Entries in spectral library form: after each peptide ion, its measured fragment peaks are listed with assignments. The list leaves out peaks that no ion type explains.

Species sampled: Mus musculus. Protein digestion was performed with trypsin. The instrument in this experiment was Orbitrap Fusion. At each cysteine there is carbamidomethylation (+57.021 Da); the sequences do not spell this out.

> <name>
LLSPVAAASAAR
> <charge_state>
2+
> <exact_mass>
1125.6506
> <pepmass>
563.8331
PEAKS
169.134[206] "int PV-28", 175.119[137] "y1", 185.091[105] "int SP", 197.128[207] "int PV",
199.181[444] "a2", 201.123[75] "int LS", 227.175[344] "b2", 266.150[93] "int SPV-18",
268.166[93] "int PVA", 284.160[97] "int SPV", 314.206[90] "b3", 404.225[128] "y4",
407.232[255] "y9^2+", 441.740[71] "y10-18^2+", 475.262[284] "y5", 546.298[516] "y6",
617.337[1000] "y7", 716.406[231] "y8", 813.458[567] "y9", 900.491[531] "y10"
Posterior probability: 0.99